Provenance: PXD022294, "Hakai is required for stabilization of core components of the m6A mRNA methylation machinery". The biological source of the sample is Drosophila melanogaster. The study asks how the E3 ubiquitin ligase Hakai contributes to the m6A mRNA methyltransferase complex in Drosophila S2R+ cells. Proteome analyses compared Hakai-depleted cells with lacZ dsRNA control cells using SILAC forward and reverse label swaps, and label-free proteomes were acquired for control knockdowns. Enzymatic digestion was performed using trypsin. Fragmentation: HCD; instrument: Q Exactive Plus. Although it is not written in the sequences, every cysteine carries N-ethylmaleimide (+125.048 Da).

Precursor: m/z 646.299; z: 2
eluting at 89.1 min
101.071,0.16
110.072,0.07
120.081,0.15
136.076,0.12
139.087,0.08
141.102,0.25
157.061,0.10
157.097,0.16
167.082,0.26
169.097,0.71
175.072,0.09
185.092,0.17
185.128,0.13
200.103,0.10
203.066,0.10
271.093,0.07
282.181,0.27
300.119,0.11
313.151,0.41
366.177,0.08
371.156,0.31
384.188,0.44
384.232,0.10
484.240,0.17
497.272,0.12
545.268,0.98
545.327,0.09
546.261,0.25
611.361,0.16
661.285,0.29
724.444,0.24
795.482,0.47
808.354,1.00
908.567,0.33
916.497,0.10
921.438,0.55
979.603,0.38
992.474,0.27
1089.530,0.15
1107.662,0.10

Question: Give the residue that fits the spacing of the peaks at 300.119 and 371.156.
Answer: The gap equals 71.037 and corresponds to alanine (A), which has a residue mass of 71.037.

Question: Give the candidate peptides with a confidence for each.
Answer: SDPAIFDMTER[+10.0083]
ID confidence: confident

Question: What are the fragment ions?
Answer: 120.081: immonium F, 141.102: int. PA-CO, 169.097: int. PA, 175.072: a2, 185.128: y1, 203.066: b2, 282.181: int. PAI, 300.119: b3, 371.156: b4, 484.240: b5, 545.268: y9++, 546.261: y4, 661.285: y5, 808.354: y6, 921.438: y7, 992.474: y8, 1089.530: y9